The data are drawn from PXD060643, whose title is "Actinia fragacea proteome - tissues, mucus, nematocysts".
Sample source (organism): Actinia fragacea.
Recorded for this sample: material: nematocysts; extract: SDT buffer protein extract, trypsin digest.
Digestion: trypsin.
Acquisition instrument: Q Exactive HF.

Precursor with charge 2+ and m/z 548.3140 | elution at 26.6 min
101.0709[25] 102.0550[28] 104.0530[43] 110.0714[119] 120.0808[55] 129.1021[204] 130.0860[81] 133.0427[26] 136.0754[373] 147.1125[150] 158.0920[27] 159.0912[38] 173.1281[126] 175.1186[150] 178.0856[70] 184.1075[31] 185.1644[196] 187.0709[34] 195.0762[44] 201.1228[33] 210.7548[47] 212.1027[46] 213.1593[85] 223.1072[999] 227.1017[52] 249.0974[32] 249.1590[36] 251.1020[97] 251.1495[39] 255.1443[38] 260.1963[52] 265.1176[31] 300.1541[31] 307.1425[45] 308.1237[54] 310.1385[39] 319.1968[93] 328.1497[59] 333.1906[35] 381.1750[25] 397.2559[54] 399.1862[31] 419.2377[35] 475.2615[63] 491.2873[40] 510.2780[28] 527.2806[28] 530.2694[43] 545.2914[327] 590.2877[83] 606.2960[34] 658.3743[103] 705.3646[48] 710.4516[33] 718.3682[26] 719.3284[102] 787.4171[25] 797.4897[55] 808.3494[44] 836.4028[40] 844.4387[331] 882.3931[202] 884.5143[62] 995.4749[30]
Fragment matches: y1 at 147.1125, y2 at 260.1963, y3 at 397.2559, y6 at 710.4516, y7 at 797.4897, y8 at 884.5143, y9 2+ at 491.2873, b2 at 212.1027, b9 2+ at 475.2615, y1-H2O at 129.1021, y1-NH3 at 130.0860, b2-NH3 at 195.0762, a2 at 184.1075, imm(H) at 110.0714
ID: NPSSSLIHIK
Reliability: 90%
Next best: n/a
Modified residues: none
Molecular formula: C48H82N14O15
Precursor mass error: +4.6 ppm
Explained intensity: 18%
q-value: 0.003
Protein: Uncharacterized protein LOC116298352 (LOC116298352, A0A6P8ICD9)
Neutral mass: 1094.613 Da